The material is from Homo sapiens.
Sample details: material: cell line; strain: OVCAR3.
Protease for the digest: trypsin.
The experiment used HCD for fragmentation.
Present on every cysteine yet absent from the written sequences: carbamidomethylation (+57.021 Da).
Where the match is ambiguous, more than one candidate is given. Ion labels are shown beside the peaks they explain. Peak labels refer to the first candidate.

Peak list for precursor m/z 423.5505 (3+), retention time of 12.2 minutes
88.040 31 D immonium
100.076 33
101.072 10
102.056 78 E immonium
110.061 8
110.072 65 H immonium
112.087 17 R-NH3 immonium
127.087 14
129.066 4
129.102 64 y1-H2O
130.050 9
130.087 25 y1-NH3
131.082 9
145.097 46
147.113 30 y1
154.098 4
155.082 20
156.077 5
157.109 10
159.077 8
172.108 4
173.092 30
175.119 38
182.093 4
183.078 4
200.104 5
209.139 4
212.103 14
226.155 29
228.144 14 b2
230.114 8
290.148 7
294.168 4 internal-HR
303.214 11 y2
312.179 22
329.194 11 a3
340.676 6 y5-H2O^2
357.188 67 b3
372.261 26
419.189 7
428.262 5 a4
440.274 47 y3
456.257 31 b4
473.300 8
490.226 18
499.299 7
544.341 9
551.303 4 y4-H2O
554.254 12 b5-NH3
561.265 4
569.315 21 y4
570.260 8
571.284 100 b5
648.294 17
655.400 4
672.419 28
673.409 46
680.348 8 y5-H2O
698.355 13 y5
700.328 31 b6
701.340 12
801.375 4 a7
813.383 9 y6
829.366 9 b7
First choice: RAEVDEEHRK, probability 0.99
PTMs: none
Chemical formula: C51H85N19O19
From protein: Biogenesis of lysosome-related organelles complex 1 subunit 5 (BLOC1S5, Q8TDH9)
Location: 156-165
Organism: Homo sapiens
Order taken from the database: R1-A2